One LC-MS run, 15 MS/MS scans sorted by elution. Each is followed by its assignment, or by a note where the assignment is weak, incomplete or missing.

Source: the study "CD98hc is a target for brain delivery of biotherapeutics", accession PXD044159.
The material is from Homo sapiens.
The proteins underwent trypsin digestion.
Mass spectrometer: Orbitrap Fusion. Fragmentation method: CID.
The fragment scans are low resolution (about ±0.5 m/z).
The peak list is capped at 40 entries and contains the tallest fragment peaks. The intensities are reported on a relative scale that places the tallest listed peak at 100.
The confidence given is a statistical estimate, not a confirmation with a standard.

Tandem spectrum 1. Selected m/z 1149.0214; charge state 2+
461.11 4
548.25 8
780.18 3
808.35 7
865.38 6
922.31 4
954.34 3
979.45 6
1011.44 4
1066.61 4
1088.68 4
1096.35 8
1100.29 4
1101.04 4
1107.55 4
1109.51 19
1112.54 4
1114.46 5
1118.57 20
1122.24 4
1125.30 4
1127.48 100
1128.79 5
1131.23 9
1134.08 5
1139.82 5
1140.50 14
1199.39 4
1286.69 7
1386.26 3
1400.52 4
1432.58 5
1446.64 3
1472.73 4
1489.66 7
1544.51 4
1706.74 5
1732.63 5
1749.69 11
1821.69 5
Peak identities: 461.11 [b3+], 548.25 [b4+], 808.35 [b6+], 865.38 [b7+], 922.31 [b8+], 954.34 [y10+], 979.45 [b9+], 1011.44 [y11+], 1114.46 [a10+], 1199.39 [b11+], 1286.69 [b12+], 1400.52 [b14+], 1432.58 [y16+], 1489.66 [y17+], 1544.51 [b16+], 1732.63 [y19-NH3+], 1749.69 [y19+], 1821.69 [b19+]
Peptide: [TMT6plex]-SSGSPYGGGYGSGGGSGGYGSR[Deamidated]R
Certainty: likely, 80%
Could also be: [TMT6plex]-SSGSPYGGGYGSGGGSGGYGSRR[Deamidated] (unlikely, 10%)
The peaks do not settle the modification site.

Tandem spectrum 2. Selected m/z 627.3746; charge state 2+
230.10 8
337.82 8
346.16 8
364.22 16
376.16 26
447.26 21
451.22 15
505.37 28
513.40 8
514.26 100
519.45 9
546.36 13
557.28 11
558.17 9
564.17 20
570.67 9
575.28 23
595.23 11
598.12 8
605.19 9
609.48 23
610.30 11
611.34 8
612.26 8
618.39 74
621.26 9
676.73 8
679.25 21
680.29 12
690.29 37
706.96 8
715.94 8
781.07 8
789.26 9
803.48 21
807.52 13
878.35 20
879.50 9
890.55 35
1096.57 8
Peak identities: 346.16 [b3-H2O+], 364.22 [b3+], 376.16 [y1+], 447.26 [y2+], 451.22 [b4+], 505.37 [y7-H2O++], 514.26 [y7++], 546.36 [b5-H2O+], 557.28 [y3-H2O+], 564.17 [b5+], 570.67 [y8++], 575.28 [y3+], 618.39 [precursor-H2O++], 679.25 [b6+], 680.29 [b6+ iso1], 690.29 [y4+], 789.26 [b7-H2O+], 803.48 [y5+], 807.52 [b7+], 878.35 [b8+], 879.50 [b8+ iso1], 890.55 [y6+]
Peptide: LLHSLDQAK[TMT6plex]
Certainty: confident, 99%

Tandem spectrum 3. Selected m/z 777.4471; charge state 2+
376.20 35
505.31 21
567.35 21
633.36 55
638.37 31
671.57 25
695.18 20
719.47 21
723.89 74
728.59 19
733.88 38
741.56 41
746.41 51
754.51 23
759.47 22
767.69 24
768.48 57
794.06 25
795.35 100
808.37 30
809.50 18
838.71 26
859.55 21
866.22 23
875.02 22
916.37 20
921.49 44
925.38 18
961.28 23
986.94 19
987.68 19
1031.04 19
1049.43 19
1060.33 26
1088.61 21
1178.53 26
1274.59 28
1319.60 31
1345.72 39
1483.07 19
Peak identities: 376.20 [y1+], 505.31 [y2+], 567.35 [b6+], 633.36 [y4+], 638.37 [y10++], 695.18 [b7+], 746.41 [y5+], 768.48 [precursor-H2O++], 808.37 [b8+], 809.50 [b8+ iso1], 859.55 [y6+], 921.49 [b9+], 987.68 [y7+], 1049.43 [b11+], 1178.53 [b12+], 1274.59 [y10+], 1345.72 [y11+]
Peptide: HAASTVQILGAEK[TMT6plex]
Certainty: confident, 99%

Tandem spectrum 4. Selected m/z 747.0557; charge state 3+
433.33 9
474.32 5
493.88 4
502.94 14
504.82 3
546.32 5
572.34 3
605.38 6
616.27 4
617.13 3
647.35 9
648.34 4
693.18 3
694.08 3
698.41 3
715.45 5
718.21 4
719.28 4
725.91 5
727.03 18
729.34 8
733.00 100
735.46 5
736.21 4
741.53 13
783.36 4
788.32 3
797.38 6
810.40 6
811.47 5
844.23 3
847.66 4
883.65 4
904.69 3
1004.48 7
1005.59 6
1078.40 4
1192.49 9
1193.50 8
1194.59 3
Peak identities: 433.33 [y2+], 502.94 [y7++], 546.32 [y3+], 616.27 [b4+], 647.35 [y4+], 648.34 [y4+ iso1], 698.41 [y10++], 715.45 [b11++], 810.40 [y5+], 883.65 [y14++], 1004.48 [y7+], 1078.40 [b8+]
Peptide: [TMT6plex]-EDAANNYAR[Deamidated]GHYTIGK[TMT6plex]
Certainty: probable, 85%

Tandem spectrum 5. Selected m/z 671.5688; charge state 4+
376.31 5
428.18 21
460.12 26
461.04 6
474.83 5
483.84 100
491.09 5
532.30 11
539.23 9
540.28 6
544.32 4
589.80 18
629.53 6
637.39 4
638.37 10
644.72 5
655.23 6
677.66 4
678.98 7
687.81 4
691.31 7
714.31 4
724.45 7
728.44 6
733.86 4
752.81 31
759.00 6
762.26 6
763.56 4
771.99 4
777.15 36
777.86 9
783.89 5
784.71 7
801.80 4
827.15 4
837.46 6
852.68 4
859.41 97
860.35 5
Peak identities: 428.18 [y4+], 483.84 [y13+++ or y9++], 532.30 [b6++ or y10-H2O++], 589.80 [b7++], 752.81 [b17+++], 859.41 [b12++]
Peptide: [TMT6plex]-RC[Carbamidomethyl]ELC[Carbamidomethyl]DDGYFGDPLGRN[Deamidated]GPVR
Certainty: possible, 40%

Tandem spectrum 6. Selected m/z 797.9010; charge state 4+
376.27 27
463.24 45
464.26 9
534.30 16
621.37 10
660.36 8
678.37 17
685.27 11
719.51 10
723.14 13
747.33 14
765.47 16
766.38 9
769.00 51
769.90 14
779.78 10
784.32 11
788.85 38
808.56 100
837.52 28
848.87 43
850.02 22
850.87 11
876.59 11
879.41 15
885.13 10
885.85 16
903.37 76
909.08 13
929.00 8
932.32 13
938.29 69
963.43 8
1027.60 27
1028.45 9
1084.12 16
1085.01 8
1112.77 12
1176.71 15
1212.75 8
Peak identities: 376.27 [y1+], 463.24 [y2+], 464.26 [y2+ iso1], 534.30 [y3+], 621.37 [y4+], 660.36 [y5-H2O+], 678.37 [y5+], 719.51 [b8++], 747.33 [y6-H2O+], 765.47 [y6+], 766.38 [y6+ iso1], 769.00 [b9++], 848.87 [b10++], 963.43 [b12++], 1027.60 [b13++], 1084.12 [b14++], 1112.77 [b15++], 1176.71 [b16++]
Peptide: [TMT6plex]-K[TMT6plex]QEDGEEYVC[Carbamidomethyl]PMELGQASGSASK[TMT6plex] picked at isotope +1
Certainty: probable, 90%

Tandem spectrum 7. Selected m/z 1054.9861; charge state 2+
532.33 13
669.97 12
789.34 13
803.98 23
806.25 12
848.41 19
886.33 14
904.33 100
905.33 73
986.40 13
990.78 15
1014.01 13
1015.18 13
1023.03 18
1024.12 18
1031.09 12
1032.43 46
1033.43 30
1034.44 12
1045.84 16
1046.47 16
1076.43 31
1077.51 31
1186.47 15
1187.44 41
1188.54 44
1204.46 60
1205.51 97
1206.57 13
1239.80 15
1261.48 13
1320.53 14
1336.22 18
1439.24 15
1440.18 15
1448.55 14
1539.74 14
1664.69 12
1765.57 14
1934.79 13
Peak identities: 532.33 [b3+], 789.34 [b5+], 848.41 [y7+], 886.33 [b6-H2O+], 904.33 [b6+], 905.33 [b6+ iso1], 1045.84 [precursor-H2O++], 1076.43 [y9+], 1205.51 [y10+], 1206.57 [y10+ iso1], 1261.48 [b9+], 1320.53 [y11+], 1448.55 [y12+], 1664.69 [y14+], 1765.57 [y15+], 1934.79 [b15+]
Peptide: [TMT6plex]-NTSEQDQ[Deamidated]PMGGWEMIR
Certainty: likely, 80%

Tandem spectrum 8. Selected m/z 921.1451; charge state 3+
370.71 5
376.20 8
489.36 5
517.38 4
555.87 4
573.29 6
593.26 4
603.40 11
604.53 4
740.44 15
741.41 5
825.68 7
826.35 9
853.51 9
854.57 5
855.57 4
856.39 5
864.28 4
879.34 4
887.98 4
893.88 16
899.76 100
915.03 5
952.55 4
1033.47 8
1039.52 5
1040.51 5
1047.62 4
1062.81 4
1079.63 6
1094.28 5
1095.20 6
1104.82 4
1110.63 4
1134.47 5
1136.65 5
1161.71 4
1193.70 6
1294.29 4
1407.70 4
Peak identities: 370.71 [y4++], 376.20 [y1+], 489.36 [y2+], 555.87 [y8++], 573.29 [b3+], 603.40 [y3+], 604.53 [y3+ iso1], 740.44 [y4+], 741.41 [y4+ iso1], 826.35 [b12++], 853.51 [y5+], 854.57 [y5+ iso1], 952.55 [y6+], 1033.47 [b7+], 1039.52 [y7+], 1079.63 [b17++], 1110.63 [y8+], 1134.47 [b8+], 1136.65 [b18++], 1407.70 [b10+]
Peptide: [TMT6plex]-VEDM[Oxidation]AELTC[Carbamidomethyl]LNEASVLHNLK[TMT6plex] picked at isotope +1
Certainty: likely, 65%
Could also be: [TMT6plex]-VEDM[Oxidation]AELTC[Carbamidomethyl]LN[Deamidated]EASVLHNLK[TMT6plex] (unlikely, 20%)
A deamidated peptide is hard to tell from a heavier isotope of the unmodified one.

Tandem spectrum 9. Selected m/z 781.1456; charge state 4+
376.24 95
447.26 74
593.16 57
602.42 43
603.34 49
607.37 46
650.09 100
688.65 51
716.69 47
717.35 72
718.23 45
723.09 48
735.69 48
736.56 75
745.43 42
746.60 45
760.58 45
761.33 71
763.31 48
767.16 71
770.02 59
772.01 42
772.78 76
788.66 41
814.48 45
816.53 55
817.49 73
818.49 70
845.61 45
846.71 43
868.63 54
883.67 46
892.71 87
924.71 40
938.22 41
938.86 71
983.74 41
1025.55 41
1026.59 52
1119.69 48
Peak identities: 376.24 [y1+], 447.26 [y2+], 717.35 [b5+]
Peptide: [TMT6plex]-DGDVTVTNDGATILSM[Oxidation]MDVDHQIAK[TMT6plex] picked at isotope +1
Certainty: possible, 50%

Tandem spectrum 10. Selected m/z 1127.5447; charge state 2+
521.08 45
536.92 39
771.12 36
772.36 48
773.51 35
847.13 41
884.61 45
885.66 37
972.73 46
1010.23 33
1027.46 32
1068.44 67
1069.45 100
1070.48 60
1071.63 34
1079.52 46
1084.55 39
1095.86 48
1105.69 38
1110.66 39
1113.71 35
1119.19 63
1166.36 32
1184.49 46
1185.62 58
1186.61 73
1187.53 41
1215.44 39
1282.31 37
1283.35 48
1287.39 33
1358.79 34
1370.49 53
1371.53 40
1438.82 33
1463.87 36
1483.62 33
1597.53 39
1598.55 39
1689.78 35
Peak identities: 884.61 [b6+], 1069.45 [y9+], 1070.48 [y9+ iso1], 1184.49 [y10+], 1185.62 [b8+], 1370.49 [y11+], 1371.53 [y11+ iso1], 1483.62 [y12+], 1597.53 [y13+], 1598.55 [y13+ iso1]
Peptide: [TMT6plex]-TVNLNLWDTAGQ[Deamidated]EEYDR
Certainty: unlikely, 25%

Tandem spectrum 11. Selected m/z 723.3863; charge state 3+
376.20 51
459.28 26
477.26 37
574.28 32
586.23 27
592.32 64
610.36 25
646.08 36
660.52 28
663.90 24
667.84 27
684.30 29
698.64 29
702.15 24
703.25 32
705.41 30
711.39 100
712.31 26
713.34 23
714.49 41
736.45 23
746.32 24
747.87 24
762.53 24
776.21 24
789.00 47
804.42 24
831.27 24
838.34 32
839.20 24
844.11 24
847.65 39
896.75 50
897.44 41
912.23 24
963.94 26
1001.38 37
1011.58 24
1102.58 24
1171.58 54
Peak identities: 376.20 [y1+], 459.28 [y2-H2O+], 477.26 [y2+], 574.28 [y3-H2O+], 586.23 [b12++], 592.32 [y3+], 747.87 [y11-NH3++ or y11-H2O++], 789.00 [b15++], 896.75 [b17++], 1001.38 [b10+], 1171.58 [b12+]
Peptide: TLLQGSGC[Carbamidomethyl]LAGIYLEDTK[TMT6plex]
Certainty: probable, 90%

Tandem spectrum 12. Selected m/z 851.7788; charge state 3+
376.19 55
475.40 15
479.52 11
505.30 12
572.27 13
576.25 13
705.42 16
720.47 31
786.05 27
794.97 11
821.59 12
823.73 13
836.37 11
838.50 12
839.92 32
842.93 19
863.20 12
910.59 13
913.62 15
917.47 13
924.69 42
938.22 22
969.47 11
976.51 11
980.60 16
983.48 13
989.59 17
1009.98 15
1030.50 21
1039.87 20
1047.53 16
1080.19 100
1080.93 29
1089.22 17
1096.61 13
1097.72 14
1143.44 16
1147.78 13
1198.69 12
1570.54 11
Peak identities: 376.19 [y1+], 475.40 [y2+], 572.27 [b10++], 576.25 [y3+], 705.42 [y4+], 720.47 [b13-H2O++], 786.05 [b14++], 910.59 [y15-H2O++], 924.69 [b16++], 980.60 [b17-H2O++], 983.48 [y6+], 989.59 [b17++], 1039.87 [b18++], 1096.61 [y7+]
Peptide: [TMT6plex]-ADNDAGNAAIDSLLN[Deamidated]YETVK[TMT6plex]
Certainty: possible, 50%
Could also be: [TMT6plex]-ADNDAGNAAIDSLLNYETVK[TMT6plex] picked at isotope +1 (unlikely, 20%)
A deamidated peptide is hard to tell from a heavier isotope of the unmodified one.

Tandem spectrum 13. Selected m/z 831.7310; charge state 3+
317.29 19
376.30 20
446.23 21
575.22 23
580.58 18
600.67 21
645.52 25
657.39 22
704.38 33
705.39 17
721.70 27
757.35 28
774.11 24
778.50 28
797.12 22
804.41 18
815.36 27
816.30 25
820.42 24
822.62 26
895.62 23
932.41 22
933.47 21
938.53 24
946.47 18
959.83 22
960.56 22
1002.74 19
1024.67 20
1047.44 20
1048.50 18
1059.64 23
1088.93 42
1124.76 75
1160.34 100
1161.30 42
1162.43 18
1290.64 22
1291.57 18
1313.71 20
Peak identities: 317.29 [y3+], 446.23 [y4+], 575.22 [y5+], 704.38 [y6+], 705.39 [y6+ iso1], 815.36 [y7-H2O+], 820.42 [b5+], 895.62 [b13++], 946.47 [y8+], 959.83 [b14++], 1024.67 [b15++], 1088.93 [b16++], 1124.76 [b17++], 1160.34 [b18++], 1290.64 [b9+], 1291.57 [b9+ iso1]
Peptide: [TMT6plex]-MAQQ[Deamidated]MLDLEEQLEEEEAAR
Certainty: possible, 50%
Could also be: [TMT6plex]-MAQ[Deamidated]QMLDLEEQLEEEEAAR (possible, 40%)
The peaks do not settle the modification site.

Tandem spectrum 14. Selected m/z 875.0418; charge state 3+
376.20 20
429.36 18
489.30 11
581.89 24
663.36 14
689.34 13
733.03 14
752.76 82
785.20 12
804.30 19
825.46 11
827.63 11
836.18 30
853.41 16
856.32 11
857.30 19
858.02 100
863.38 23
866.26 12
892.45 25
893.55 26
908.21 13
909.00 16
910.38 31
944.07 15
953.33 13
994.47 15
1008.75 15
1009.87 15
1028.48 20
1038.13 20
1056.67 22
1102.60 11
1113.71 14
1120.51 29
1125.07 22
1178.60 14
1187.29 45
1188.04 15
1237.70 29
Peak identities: 429.36 [b2+], 689.34 [b4+], 804.30 [b5+], 836.18 [b12++], 953.33 [y8+], 1056.67 [b15++], 1113.71 [b17++], 1187.29 [b18++], 1237.70 [b19++]
Peptide: [TMT6plex]-AQPYDPNFYDETYDYGGFTM
Certainty: possible, 60%

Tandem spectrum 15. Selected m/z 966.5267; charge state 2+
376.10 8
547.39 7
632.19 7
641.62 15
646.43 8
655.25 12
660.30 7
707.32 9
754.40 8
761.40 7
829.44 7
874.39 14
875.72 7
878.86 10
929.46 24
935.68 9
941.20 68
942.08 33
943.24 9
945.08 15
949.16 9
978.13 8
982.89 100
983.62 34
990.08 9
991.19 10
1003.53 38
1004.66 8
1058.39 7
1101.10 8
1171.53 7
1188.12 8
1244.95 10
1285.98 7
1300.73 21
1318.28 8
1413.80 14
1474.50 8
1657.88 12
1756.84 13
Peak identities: 547.39 [b3+], 632.19 [y5+], 646.43 [b4+], 761.40 [b5+], 874.39 [b6+], 929.46 [y8+], 1003.53 [b7+], 1004.66 [b7+ iso1], 1058.39 [y9+], 1171.53 [y10+], 1300.73 [b10+], 1413.80 [b11+], 1657.88 [b13+], 1756.84 [b14+]
Peptide: [TMT6plex]-AVFVDLEPTVIDEVR[Deamidated]
Certainty: probable, 90%